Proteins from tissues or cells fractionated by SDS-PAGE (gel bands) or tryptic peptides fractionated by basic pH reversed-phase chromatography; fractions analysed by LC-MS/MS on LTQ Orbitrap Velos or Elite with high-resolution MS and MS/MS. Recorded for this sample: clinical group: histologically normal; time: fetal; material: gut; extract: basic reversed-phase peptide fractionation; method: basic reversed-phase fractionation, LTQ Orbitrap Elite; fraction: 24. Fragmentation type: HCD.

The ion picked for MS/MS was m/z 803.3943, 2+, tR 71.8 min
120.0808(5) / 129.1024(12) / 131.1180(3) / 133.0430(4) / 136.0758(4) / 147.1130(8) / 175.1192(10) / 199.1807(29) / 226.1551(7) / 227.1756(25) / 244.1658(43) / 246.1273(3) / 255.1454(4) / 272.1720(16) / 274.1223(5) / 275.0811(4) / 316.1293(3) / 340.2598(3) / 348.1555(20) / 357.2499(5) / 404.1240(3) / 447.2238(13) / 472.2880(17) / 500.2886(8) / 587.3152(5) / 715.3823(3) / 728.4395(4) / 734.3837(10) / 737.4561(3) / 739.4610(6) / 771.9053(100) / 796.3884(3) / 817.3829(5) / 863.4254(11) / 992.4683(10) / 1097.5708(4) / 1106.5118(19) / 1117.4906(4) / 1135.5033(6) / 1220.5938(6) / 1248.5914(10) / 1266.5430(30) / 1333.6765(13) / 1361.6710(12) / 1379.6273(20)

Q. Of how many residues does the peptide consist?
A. Length: 13 residues.

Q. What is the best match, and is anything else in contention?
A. LIIC(cam)NEEFDSIPR (good, 90%)

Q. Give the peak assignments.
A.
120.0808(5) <imm F> / 129.1024(12) <?> / 131.1180(3) <?> / 133.0430(4) <imm C(cam)> / 136.0758(4) <?> / 147.1130(8) <?> / 175.1192(10) <y1> / 199.1807(29) <a2> / 226.1551(7) <?> / 227.1756(25) <b2> / 244.1658(43) <?> / 246.1273(3) <internal-IC(cam)-CO> / 255.1454(4) <y2-NH3> / 272.1720(16) <y2> / 274.1223(5) <internal-IC(cam)> / 275.0811(4) <internal-C(cam)N> / 316.1293(3) <?> / 340.2598(3) <b3> / 348.1555(20) <?> / 357.2499(5) <?> / 404.1240(3) <internal-C(cam)NE> / 447.2238(13) <?> / 472.2880(17) <y4> / 500.2886(8) <b4> / 587.3152(5) <y5> / 715.3823(3) <?> / 728.4395(4) <?> / 734.3837(10) <y6> / 737.4561(3) <?> / 739.4610(6) <?> / 771.9053(100) <?> / 796.3884(3) <?> / 817.3829(5) <?> / 863.4254(11) <y7> / 992.4683(10) <y8> / 1097.5708(4) <?> / 1106.5118(19) <y9> / 1117.4906(4) <b9-NH3> / 1135.5033(6) <?> / 1220.5938(6) <?> / 1248.5914(10) <?> / 1266.5430(30) <y10> / 1333.6765(13) <?> / 1361.6710(12) <?> / 1379.6273(20) <y11>

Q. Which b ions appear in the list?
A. b2, b3 and b4.

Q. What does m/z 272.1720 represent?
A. That's y2 at m/z 272.1720, in other words the last 2 residues (PR), charge 1+.

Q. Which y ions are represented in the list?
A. y1, y2, y4, y5, y6, y7, y8, y9, y10 and y11.